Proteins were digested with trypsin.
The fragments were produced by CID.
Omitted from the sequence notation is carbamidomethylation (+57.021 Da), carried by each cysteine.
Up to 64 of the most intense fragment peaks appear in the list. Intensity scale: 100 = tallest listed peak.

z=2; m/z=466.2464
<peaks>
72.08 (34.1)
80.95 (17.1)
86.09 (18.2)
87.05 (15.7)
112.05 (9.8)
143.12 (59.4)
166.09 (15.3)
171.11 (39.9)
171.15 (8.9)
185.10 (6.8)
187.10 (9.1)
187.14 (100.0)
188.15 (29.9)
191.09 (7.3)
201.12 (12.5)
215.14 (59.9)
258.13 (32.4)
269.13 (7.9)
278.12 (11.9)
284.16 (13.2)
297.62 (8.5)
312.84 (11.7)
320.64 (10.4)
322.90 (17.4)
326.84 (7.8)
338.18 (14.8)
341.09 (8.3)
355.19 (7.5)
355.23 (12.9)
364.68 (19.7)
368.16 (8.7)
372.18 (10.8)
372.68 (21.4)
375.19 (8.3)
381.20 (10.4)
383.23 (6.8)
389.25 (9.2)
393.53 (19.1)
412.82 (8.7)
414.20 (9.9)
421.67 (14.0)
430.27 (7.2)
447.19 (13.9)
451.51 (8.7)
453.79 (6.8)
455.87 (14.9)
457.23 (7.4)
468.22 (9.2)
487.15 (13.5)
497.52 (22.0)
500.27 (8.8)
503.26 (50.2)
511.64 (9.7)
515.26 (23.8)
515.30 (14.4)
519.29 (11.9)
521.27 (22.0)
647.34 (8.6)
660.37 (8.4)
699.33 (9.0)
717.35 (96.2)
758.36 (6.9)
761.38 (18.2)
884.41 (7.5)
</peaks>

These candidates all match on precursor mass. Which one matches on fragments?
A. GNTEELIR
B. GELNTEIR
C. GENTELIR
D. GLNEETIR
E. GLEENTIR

D. Totals of matched b and y ions: 0 for A, 1 for B, 0 for C, 6 for D and 4 for E.

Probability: 0.90
Assignments: {"389.25": "y3", "647.34": "y5", "761.38": "y6", "381.20": "y6^2", "171.11": "b2", "414.20": "b4", "500.27": "y4-H2O", "372.68": "y6-NH3^2", "143.12": "a2", "86.09": "L/I immonium"}